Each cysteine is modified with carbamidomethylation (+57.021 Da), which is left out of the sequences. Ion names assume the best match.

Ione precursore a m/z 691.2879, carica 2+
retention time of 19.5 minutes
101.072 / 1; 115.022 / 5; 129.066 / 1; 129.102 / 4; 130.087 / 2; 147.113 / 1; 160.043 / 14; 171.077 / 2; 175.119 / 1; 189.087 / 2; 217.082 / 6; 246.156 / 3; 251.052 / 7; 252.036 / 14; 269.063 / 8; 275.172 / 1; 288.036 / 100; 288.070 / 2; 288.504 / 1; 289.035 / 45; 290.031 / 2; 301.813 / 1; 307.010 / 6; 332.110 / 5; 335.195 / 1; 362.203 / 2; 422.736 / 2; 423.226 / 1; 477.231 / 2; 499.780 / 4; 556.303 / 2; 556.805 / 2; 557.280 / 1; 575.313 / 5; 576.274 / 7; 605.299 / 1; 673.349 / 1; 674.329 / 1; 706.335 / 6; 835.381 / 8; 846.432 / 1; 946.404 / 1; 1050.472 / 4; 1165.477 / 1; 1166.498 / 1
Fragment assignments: 147.113 (y1), 275.172 (y2), 362.203 (y3), 477.231 (y4), 706.335 (y6), 835.381 (y7), 1050.472 (y9), 217.082 (b2), 332.110 (b3), 129.102 (y1-H2O), 130.087 (y1-NH3), 946.404 (y8-NH3), 189.087 (a2), 101.072 (imm(Q))
Interpretation: TDDSQETQDSQK
Reliability: 99%
Mods: none
Intensity explained: 16%
Bonds covered: 8 of 11
Species: Mus musculus
Neutral mass: 1380.561 Da
Residues the ladder does not order: T1-D2, S4-Q5, T7-Q8

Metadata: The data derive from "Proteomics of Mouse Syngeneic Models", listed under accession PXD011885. The sample under study is from Mus musculus. Sample details: strain: EMT6; tumor type: breast cancer; extract: membrane-enriched fraction. Digestion: trypsin. The fragmentation method was HCD, and the measurements were made on Q Exactive.